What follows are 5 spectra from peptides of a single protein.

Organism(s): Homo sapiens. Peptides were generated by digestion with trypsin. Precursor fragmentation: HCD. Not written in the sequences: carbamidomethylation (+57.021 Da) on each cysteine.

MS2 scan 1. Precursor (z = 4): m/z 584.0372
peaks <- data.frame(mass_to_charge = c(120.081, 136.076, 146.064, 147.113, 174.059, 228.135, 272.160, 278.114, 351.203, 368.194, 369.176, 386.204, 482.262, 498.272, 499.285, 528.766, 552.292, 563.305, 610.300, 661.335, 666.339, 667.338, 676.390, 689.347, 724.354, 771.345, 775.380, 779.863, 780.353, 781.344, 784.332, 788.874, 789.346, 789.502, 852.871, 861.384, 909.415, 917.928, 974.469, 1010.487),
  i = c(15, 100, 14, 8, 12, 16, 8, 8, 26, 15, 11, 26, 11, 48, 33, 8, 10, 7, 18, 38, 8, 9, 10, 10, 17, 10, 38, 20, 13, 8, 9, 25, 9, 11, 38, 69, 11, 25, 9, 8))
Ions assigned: {"147.113": "y1 +K", "351.203": "y3 +GF", "498.272": "y4 +F", "661.335": "y5 +Y", "775.380": "y6 +N", "861.384": "y13++", "917.928": "y14++ +I", "974.469": "y15++ +I", "228.135": "b2 +LN", "386.204": "b4 +SA", "499.285": "b5 +I", "771.345": "y12-NH3++", "852.871": "y13-NH3++", "368.194": "b4-H2O", "369.176": "b4-NH3", "482.262": "b5-NH3", "689.347": "b12-H2O++", "272.160": "int SAI", "278.114": "int YN", "120.081": "immonium F", "136.076": "immonium Y"}
Proposed peptides:
* LNSAIIYDRDFSYNYFGFK: almost certain

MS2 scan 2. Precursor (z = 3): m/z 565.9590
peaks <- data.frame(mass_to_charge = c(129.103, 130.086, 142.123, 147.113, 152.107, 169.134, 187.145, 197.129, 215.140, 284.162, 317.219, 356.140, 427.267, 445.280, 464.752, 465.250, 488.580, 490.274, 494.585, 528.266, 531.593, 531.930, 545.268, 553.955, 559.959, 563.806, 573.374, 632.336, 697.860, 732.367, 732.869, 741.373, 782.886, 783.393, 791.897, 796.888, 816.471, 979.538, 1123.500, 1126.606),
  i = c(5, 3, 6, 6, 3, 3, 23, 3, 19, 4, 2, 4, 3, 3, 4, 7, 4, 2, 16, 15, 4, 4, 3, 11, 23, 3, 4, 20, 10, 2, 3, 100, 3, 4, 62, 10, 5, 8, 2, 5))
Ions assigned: {"147.113": "y1 +K", "317.219": "y3 +GL", "445.280": "y4 +Q", "573.374": "y5 +K", "816.471": "y7 +GW", "979.538": "y8 +Y", "490.274": "y8++", "1126.606": "y9 +F", "563.806": "y9++", "632.336": "y10++ +H", "697.860": "y11++ +M", "741.373": "y12++ +S", "494.585": "y12+++", "791.897": "y13++ +T", "528.266": "y13+++", "215.140": "b2 +LT", "1123.500": "b9", "129.103": "y1-H2O", "130.086": "y1-NH3", "427.267": "y4-H2O", "732.367": "y12-H2O++", "782.886": "y13-H2O++", "197.129": "b2-H2O", "284.162": "b3-H2O", "187.145": "a2", "559.959": "precursor-H2O+++", "356.140": "int SMH", "732.869": "y12-H2O++ isotope", "783.393": "y13-H2O++ isotope"}
Proposed peptides:
* LTSMHFYGWKQGLK: almost certain

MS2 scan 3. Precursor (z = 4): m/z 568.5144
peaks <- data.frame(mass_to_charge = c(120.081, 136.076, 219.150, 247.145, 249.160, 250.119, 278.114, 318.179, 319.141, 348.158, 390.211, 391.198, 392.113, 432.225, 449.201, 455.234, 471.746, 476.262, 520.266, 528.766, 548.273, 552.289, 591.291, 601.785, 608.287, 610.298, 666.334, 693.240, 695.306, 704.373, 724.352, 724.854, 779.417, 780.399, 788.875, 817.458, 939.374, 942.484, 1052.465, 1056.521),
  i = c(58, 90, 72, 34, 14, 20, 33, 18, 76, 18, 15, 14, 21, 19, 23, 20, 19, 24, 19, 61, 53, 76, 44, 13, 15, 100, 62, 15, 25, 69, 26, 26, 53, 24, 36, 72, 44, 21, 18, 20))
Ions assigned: {"318.179": "y3 +NGK", "455.234": "y4 +H", "552.289": "y5 +P", "666.334": "y6 +N", "779.417": "y7 +I", "390.211": "y7++", "942.484": "y8 +Y", "471.746": "y8++", "1056.521": "y9 +N", "528.766": "y9++", "610.298": "y10++ +Y", "724.352": "y12++ +DL", "788.875": "y13++ +E", "608.287": "y15+++ +VM(ox)", "247.145": "b2 +VF", "449.201": "b4 +SD", "548.273": "b5 +V", "695.306": "b6 +M(ox)", "939.374": "b8 +ED", "1052.465": "b9 +L", "601.785": "y10-NH3++", "219.150": "a2", "250.119": "int YN-CO", "278.114": "int YN", "391.198": "int LYN", "392.113": "int M(ox)ED", "120.081": "immonium F", "136.076": "immonium Y", "724.854": "y12++ isotope"}
Proposed peptides:
* VFSDVM(ox)EDLYNYINPHNGK: almost certain

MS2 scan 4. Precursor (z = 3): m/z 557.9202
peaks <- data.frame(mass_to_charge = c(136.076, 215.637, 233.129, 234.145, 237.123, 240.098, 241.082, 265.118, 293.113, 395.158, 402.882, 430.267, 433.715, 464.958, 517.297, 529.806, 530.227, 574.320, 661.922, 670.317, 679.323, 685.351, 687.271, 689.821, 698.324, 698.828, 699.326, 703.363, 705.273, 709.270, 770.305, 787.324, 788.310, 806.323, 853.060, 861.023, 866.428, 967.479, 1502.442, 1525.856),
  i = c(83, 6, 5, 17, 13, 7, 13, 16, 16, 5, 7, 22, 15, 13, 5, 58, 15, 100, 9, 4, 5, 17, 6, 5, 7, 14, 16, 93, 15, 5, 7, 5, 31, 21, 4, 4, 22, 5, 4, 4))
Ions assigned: {"234.145": "y2 +SK", "430.267": "y4 +PV", "215.637": "y4++", "517.297": "y5 +S", "574.320": "y6 +G", "703.363": "y7 +E", "866.428": "y8 +Y", "433.715": "y8++", "967.479": "y9 +T", "705.273": "b6", "806.323": "b7 +T", "685.351": "y7-H2O", "698.324": "y13-H2O++", "241.082": "b2-H2O", "395.158": "b4-H2O", "788.310": "b7-H2O", "237.123": "int TY-CO", "265.118": "int TY", "293.113": "int YE", "136.076": "immonium Y"}
Proposed peptides:
* EQ(deam)GPYETYEGSPVSK: almost certain

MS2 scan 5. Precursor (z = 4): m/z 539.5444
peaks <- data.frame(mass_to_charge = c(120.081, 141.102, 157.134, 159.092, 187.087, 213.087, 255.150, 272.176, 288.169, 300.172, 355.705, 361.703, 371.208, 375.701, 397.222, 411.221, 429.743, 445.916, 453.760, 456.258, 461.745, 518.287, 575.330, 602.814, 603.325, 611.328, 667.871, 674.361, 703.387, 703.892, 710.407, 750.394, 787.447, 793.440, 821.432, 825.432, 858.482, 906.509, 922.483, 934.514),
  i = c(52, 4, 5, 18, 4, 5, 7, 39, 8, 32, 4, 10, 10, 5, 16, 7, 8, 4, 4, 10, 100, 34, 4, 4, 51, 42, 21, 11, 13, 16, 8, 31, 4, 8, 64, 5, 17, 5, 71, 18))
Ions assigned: {"710.407": "y5", "355.705": "y5++", "825.432": "y6 +D", "922.483": "y7 +P", "461.745": "y7++", "518.287": "y8++ +I", "611.328": "y9++ +W", "667.871": "y10++ +L", "703.387": "y11++ +A", "456.258": "b4", "603.325": "b5 +F", "750.394": "b6 +F", "375.701": "b6++", "821.432": "b7 +A", "411.221": "b7++", "934.514": "b8 +L", "858.482": "y7-CH4SO", "429.743": "y7-CH4SO++", "602.814": "y9-NH3++", "575.330": "a5", "793.440": "a7", "213.087": "int PD", "272.176": "int LW-CO", "300.172": "int LW", "371.208": "int ALW", "397.222": "int WIP", "120.081": "immonium F", "159.092": "immonium W", "703.892": "y11++ isotope"}
Proposed peptides:
* ARDLFFALWIPDLFM(ox)KR: almost certain

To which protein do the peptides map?
Ribonucleoside-diphosphate reductase large subunit (RRM1, P23921).

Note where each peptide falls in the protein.
VFSDVMEDLYNYINPHNGK (93-111), LNSAIIYDRDFSYNYFGFK (131-149), ARDLFFALWIPDLFMKR (325-341), EQGPYETYEGSPVSK (549-563), LTSMHFYGWKQGLK (720-733).

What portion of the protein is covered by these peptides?
Together they cover 84 out of 792 residues (11%).